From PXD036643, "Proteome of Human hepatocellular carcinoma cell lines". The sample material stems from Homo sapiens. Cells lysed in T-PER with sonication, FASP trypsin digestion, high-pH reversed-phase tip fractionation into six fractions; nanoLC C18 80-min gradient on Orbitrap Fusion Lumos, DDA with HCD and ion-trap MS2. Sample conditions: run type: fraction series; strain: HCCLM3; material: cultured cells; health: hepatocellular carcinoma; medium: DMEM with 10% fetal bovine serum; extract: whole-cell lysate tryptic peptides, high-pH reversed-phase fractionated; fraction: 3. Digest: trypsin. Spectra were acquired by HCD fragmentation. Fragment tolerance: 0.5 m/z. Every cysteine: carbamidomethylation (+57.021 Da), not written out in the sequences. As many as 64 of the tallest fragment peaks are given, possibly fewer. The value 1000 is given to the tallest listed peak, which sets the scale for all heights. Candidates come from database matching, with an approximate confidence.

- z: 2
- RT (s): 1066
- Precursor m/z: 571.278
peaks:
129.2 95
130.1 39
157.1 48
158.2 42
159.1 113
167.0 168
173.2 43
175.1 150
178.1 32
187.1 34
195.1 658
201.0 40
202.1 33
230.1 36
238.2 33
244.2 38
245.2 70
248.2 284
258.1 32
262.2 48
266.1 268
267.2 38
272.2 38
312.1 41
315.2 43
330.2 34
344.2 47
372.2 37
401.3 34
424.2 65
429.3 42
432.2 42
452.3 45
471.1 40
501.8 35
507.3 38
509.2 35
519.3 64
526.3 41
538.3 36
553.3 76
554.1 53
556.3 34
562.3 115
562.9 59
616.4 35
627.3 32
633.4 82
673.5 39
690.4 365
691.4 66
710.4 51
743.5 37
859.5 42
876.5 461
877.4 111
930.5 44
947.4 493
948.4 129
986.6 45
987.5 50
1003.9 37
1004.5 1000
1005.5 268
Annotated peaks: y1 +R at 175.1; y2 +S at 262.2; y4 +AV at 432.2; y5 +S at 519.3; y6 +N at 633.4; y7 +G at 690.4; y8 +W at 876.5; y9 +A at 947.4; y10 +G at 1004.5; b2 +HG at 195.1; b3 +A at 266.1; b4 +W at 452.3; b5 +G at 509.2; b7 +NS at 710.4; y1-H2O at 157.1; y2-H2O at 244.2; y2-NH3 at 245.2; y3-NH3 at 344.2; y6-NH3 at 616.4; y8-NH3 at 859.5; y9-NH3 at 930.5; y10-H2O at 986.6; y10-NH3 at 987.5; b3-H2O at 248.2; a2 at 167.0; a4 at 424.2; p-H2O++ at 562.3; imm W at 159.1; y7 13C at 691.4; y8 13C at 877.4; y9 13C at 948.4; y10 13C at 1005.5
What it could be:
1. HGAWGNSAVSR (99%)
Mods: none; Chemical formula: C48H72N18O15; Matched intensity: 81%; Cleavages seen: 9 of 10; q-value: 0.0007; Source protein: Lipopolysaccharide-responsive and beige-like anchor protein (LRBA, P50851); Protein positions: 1965-1975; Order not fixed by the main ion series: A8-V9